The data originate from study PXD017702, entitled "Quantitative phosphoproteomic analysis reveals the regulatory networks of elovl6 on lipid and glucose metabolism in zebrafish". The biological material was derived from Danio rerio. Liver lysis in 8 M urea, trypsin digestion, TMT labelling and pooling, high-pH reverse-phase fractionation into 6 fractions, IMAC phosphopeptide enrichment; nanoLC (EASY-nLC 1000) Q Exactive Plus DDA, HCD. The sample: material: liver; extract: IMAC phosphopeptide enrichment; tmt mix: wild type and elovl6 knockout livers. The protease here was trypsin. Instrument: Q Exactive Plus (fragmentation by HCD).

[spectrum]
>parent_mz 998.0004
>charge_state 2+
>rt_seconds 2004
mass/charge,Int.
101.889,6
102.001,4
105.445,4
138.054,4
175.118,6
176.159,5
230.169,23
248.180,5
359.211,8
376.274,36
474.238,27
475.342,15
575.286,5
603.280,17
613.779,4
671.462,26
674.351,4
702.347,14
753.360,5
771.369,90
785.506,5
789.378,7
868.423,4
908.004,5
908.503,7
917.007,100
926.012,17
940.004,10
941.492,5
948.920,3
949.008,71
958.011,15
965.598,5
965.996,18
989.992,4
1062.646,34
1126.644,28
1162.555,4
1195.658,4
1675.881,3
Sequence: (+229.16)-EDEVS(+79.97)PPM(+15.99)NPVVK(+229.16)
Confidence in the match: 99%
Other candidates: none close
Modified residues: a TMT 6/10/11-plex tag on the N-terminus, phosphorylation on S5, oxidation on M8 and a TMT 6/10/11-plex tag on K13
Theoretical neutral mass: 1993.9837 Da
Mass error: +1.3 ppm
Share of listed intensity explained: 66%
Cleavages seen: 9 of 12
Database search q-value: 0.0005
Precursor neutral mass: 1993.986 Da
Fragment annotation:
- y1, 376.27
- y2, 475.34
- y4, 671.46
- y5, 785.51
- y8, 1126.64
- b1, 359.21
- b2, 474.24
- b3, 603.28
- b4, 702.35
- y7-CH4SO, 965.60
- y8-CH4SO, 1062.65
- y9-H3PO4, 1195.66
- b5-H3PO4, 771.37
- b6-H3PO4, 868.42
- a3, 575.29
- a4, 674.35
- precursor-H3PO4^2, 949.01
- precursor-CH4SO^2, 966.00
- intact tag, 230.17